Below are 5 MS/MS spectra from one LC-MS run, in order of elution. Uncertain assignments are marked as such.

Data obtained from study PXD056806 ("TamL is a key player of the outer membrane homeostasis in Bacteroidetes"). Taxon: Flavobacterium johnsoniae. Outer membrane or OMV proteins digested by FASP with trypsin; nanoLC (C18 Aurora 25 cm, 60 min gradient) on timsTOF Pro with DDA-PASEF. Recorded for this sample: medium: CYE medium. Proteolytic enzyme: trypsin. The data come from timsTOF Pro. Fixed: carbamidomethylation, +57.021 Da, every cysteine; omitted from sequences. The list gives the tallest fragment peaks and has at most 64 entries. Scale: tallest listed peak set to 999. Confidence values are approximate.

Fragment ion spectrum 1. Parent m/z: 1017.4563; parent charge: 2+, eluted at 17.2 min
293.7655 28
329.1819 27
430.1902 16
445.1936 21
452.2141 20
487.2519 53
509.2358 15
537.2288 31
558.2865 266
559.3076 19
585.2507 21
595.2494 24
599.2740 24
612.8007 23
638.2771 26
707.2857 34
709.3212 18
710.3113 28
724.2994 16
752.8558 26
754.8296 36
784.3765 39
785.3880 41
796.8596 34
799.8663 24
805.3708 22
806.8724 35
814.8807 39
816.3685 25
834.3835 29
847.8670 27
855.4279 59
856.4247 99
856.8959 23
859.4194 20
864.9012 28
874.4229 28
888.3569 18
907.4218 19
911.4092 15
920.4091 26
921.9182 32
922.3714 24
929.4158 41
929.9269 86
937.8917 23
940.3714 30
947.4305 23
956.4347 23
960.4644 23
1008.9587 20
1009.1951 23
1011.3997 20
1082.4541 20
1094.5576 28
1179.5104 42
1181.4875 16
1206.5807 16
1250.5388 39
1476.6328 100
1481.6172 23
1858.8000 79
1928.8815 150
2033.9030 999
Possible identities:
- KAEGTAPEAPAAESESTTEAS 99%
Molecular formula: C82H132N22O38 | Cleavages seen: 13 of 20 | Taxon: Flavobacterium johnsoniae | Precursor neutral mass: 2032.898 Da
Matched peaks: 2033.9030 [precursor] | 558.2865 [b6] | 1928.8815 [b20] | 1476.6328 [y15] | 855.4279 [b9] | 487.2519 [b5] | 1179.5104 [y12] | 929.4158 [b19²⁺] | 1250.5388 [y13] | 784.3765 [b8] | 940.3714 [y9] | 864.9012 [b18²⁺] | 1094.5576 [b12] | 329.1819 [b3] | 920.4091 [b19-H2O²⁺] | 595.2494 [y6] | 922.3714 [y9-H2O] | 956.4347 [b20-NH3²⁺] | 805.3708 [b17-H2O²⁺] | 585.2507 [int PAAESE] | 1008.9587 [precursor-NH3²⁺] | 1011.3997 [y10] | 1082.4541 [y11] | 724.2994 [y7] | 1206.5807 [b13-NH3]

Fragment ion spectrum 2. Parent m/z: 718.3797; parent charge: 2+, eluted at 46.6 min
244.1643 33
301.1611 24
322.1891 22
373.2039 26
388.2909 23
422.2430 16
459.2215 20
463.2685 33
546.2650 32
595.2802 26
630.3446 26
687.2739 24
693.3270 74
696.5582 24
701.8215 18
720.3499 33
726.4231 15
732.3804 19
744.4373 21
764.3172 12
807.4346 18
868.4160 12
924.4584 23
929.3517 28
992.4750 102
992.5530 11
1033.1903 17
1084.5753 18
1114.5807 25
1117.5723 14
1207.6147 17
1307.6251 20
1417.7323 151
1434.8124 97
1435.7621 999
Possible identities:
- KTTIGEIAANDFR 65%
Precursor neutral mass: 1434.745 Da
Matched peaks: 992.4750 [y9] | 693.3270 [y6] | 630.3446 [b6] | 1114.5807 [b11] | 322.1891 [y2] | 459.2215 [y8-H2O²⁺]

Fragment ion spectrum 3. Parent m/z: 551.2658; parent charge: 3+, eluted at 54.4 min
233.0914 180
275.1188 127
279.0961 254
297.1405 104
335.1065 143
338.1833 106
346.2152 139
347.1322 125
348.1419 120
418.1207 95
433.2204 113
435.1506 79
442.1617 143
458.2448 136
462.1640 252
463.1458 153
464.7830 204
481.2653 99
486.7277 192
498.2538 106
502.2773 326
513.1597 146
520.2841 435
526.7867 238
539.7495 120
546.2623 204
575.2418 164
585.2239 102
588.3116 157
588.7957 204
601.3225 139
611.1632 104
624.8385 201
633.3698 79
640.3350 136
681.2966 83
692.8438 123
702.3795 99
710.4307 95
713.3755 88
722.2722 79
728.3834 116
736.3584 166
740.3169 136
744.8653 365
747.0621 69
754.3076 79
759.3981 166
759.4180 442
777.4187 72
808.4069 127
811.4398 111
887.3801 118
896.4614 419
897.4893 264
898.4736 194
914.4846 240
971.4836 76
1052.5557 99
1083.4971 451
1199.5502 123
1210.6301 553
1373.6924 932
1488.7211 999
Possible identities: no peptide assigned
Precursor neutral mass: 1650.776 Da

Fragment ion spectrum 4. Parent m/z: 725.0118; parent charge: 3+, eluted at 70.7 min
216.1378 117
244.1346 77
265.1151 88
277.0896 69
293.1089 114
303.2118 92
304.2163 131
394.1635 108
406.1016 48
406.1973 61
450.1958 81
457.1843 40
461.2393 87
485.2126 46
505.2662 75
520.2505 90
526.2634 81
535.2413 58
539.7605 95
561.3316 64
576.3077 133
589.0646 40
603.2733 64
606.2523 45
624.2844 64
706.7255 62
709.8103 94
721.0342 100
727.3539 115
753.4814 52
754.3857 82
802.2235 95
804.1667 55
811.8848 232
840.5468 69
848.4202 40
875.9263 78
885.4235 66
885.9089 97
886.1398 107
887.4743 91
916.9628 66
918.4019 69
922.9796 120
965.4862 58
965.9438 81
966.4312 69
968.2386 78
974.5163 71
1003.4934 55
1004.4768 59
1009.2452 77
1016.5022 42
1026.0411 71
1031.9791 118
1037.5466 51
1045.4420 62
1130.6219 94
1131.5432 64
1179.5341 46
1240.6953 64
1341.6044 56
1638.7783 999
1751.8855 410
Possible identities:
- IEYEPSIYYQ(deam)YFASDKR 65%
Precursor neutral mass: 2172.014 Da
Matched peaks: 1638.7783 [y13] | 576.3077 [y5] | 303.2118 [y2] | 461.2393 [int PSIY] | 965.9438 [y15²⁺] | 244.1346 [y4-H2O²⁺] | 505.2662 [y4] | 406.1973 [b3] | 535.2413 [b4] | 1341.6044 [y10]

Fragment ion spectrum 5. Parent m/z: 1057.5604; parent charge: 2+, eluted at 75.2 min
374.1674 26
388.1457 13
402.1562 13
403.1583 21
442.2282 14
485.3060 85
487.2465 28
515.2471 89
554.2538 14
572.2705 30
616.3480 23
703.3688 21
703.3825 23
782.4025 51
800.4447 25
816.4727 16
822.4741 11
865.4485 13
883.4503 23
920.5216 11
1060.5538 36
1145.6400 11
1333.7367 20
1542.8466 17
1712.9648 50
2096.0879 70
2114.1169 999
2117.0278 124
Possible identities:
- SGEGAIGPITSNLTLSMPIQK 90%
Molecular formula: C91H156N24O31S | Cleavages seen: 9 of 20 | Taxon: Flavobacterium johnsoniae | Precursor neutral mass: 2113.106 Da
Matched peaks: 2114.1169 [precursor] | 515.2471 [b6] | 485.3060 [y4] | 782.4025 [b9] | 1712.9648 [y16] | 572.2705 [b7] | 374.1674 [a5] | 800.4447 [y15²⁺] | 703.3825 [y6] | 883.4503 [b10] | 616.3480 [y5] | 1542.8466 [y14] | 816.4727 [y7] | 554.2538 [b7-H2O] | 865.4485 [b10-H2O] | 402.1562 [b5]